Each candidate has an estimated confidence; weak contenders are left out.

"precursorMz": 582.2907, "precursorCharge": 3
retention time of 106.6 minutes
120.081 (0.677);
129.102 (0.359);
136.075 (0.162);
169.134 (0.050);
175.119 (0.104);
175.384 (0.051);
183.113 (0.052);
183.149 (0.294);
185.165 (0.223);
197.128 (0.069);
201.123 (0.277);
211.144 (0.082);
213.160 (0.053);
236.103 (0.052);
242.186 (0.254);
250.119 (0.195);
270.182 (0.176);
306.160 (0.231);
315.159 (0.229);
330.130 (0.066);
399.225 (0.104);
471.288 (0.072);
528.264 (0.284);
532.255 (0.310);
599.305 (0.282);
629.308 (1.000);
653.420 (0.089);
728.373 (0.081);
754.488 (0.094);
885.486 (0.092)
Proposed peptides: {"[Carbamidomethyl]-VIEEAPSSFVPPEMR": 0.70}
Precursor neutral mass: 1743.850 Da
Interpreted peaks: y1+ (175.12) | y2+ (306.16) | y4+ (532.26) | y5+ (629.31) | y5++ (315.16) | y6+ (728.37) | b2+ (270.18) | b3+ (399.23) | b4+ (528.26) | b5+ (599.31) | a1+ (129.10) | a2+ (242.19) | internal-VP-CO (169.13) | internal-VP (197.13) | internal-EEA (330.13) | imm(F) (120.08)

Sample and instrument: Organism of origin: Caenorhabditis elegans. Sample conditions: material: whole animals, neuronal proteins labelled by TurboID; genotype: pan-neuronal pkc-1(A160E) gain of function; pan-neuronal TurboID; time: young adult; extract: streptavidin-enriched proteins, total peptides. The peptides result from digestion with trypsin. Instrument: Q Exactive HF, HCD.